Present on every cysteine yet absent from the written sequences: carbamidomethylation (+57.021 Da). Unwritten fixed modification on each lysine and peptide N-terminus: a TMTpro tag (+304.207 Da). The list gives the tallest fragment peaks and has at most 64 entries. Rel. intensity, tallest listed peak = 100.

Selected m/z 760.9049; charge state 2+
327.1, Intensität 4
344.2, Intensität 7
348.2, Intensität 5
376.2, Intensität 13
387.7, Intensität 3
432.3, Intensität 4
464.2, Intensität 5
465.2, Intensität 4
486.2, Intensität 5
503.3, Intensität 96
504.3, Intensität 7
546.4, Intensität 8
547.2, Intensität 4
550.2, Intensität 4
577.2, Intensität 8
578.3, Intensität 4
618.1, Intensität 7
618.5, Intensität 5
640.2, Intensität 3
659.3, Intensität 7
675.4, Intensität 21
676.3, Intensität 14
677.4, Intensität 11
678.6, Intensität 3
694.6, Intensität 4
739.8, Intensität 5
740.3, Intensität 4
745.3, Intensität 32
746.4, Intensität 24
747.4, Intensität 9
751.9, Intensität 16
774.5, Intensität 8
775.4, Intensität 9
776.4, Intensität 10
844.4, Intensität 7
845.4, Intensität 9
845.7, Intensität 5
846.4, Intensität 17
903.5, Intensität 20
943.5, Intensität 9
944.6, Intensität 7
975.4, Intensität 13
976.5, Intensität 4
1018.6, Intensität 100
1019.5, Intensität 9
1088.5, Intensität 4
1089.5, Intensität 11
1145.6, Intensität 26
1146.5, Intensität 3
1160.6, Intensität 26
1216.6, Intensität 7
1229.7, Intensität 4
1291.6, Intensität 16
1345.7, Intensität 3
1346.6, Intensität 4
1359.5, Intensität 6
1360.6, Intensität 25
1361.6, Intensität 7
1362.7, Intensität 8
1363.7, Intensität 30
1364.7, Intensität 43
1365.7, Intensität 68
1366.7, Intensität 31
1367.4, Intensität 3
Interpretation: AGLEVEDAAWR - very high, 99%
Modified residues: only the fixed ones
Error: -0.2 ppm
Neutral mass: 1519.795 Da
Identified fragments: {"344.2": "y(2)-NH3", "348.2": "a(1)", "376.2": "b(1)", "432.3": "y(3)", "486.2": "y(4)-NH3", "503.3": "y(4)", "504.3": "y(4) isotope", "546.4": "b(3)", "547.2": "b(3) isotope", "675.4": "b(4)", "747.4": "y(6)", "751.9": "p-H2O++", "774.5": "b(5)", "846.4": "y(7)", "903.5": "b(6)", "975.4": "y(8)", "976.5": "y(8) isotope", "1018.6": "b(7)", "1019.5": "b(7) isotope", "1088.5": "y(9)", "1089.5": "b(8)", "1145.6": "y(10)", "1146.5": "y(10) isotope", "1160.6": "b(9)", "1346.6": "b(10)"}

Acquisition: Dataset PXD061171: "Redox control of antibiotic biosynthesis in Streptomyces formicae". Origin (species): Streptomyces formicae. Proteolysis was carried out with trypsin. Acquisition: CID on Orbitrap Eclipse. Low-resolution MS/MS; allow 0.5 m/z on fragment masses.